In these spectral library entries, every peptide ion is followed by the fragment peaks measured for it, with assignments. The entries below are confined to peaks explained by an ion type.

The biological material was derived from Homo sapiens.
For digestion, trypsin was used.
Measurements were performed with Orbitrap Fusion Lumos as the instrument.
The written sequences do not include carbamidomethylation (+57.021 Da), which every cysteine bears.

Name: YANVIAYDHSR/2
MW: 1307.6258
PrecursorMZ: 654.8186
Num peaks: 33
136.075 29 imm Y
175.118 6 y1
186.086 4 int. AN
186.123 16 int. NV-CO
207.112 19 a2
214.118 11 int. NV
225.097 2 int. HS
235.107 21 b2
262.150 4 y2
285.154 8 int. ANV
327.203 3 int. NVI
349.150 48 b3
398.241 3 int. ANVI
399.209 27 y3
420.224 18 a4
431.212 4 y7++
448.219 16 b4
480.746 2 y8++
514.237 12 y4
537.769 5 y9++
573.293 3 y10++
646.306 5 parent-NH3++
677.299 27 y5
730.324 3 y6-H2O
731.313 5 y6-NH3
748.336 79 y6
843.412 4 y7-H2O
844.394 4 y7-NH3
861.420 100 y7
960.488 19 y8
1057.508 3 y9-NH3
1074.529 19 y9
1145.573 6 y10
Match confidence: very strong, 99%

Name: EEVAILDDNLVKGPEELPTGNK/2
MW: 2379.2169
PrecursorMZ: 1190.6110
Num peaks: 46
241.081 5 b2-H2O
259.092 23 b2
261.155 9 y2
284.196 5 int. VAI
318.178 11 y3
340.150 29 b3-H2O
358.161 28 b3
370.172 6 int. PTGN
411.188 25 b4-H2O
413.238 7 int. EVAI
429.198 46 b4
458.186 6 int. LDDN
498.268 10 y5-H2O
499.250 11 y5-NH3
514.286 12 a5
516.278 100 y5
524.272 9 b5-H2O
542.281 22 b5
629.362 20 y6
655.369 9 b6
758.405 9 y7
805.917 6 y15++
885.419 6 b8
976.518 8 y18++
984.497 24 y9
999.454 10 b9
1012.042 9 y19++
1041.521 80 y10
1094.531 10 b10-H2O
1112.545 19 b10
1152.601 11 y11-NH3
1169.615 61 y11
1181.611 18 parent-H2O++
1193.600 6 b11-H2O
1211.612 12 b11
1268.685 29 y12
1381.768 10 y13
1396.742 8 b13
1495.811 17 y14
1610.838 19 y15
1708.839 6 y16-NH3
1725.868 27 y16
1821.919 7 y17-NH3
1838.950 36 y17
1864.947 14 b17
1952.046 9 y18
Match confidence: very strong, 99%

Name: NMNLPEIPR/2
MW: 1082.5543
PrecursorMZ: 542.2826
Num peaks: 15
175.119 16 y1
218.096 21 a2
229.065 8 b2-NH3
246.091 40 b2
255.145 8 y2-NH3
272.172 15 y2
360.134 26 b3
385.256 12 y3
454.230 6 int. NLPE
473.220 7 b4
533.276 8 parent-H2O++
611.351 100 y5
724.432 22 y6
821.450 7 y7-NH3
838.476 56 y7
Match confidence: very strong, 99%

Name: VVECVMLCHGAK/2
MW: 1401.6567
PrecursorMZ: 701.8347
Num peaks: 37
129.066 7 int. GA
129.102 12 y1-H2O
130.087 5 y1-NH3
133.043 4 imm C(cam)
147.112 7 y1
171.149 99 a2
199.144 51 b2
201.122 6 y2-NH3
218.150 6 y2
229.119 8 int. VE
232.111 7 int. CV-CO
260.107 6 int. CV
272.070 9 int. EC-H2O
275.171 14 y3
290.081 21 int. EC
298.099 5 int. CH
328.188 14 b3
371.139 12 int. VEC-H2O
389.150 16 int. VEC
391.148 6 int. CVM
412.230 25 y4
426.154 3 int. CHGA
488.218 14 b4
538.247 15 y9++
572.262 42 y5
587.292 6 b5
593.761 24 y10-H2O++
602.767 17 y10++
652.301 8 y11++
652.807 8 y11++ isotope
685.345 42 y6
816.386 100 y7
915.453 50 y8
1075.483 55 y9
1186.515 14 y10-H2O
1204.524 78 y10
1303.588 6 y11
Match confidence: very strong, 99%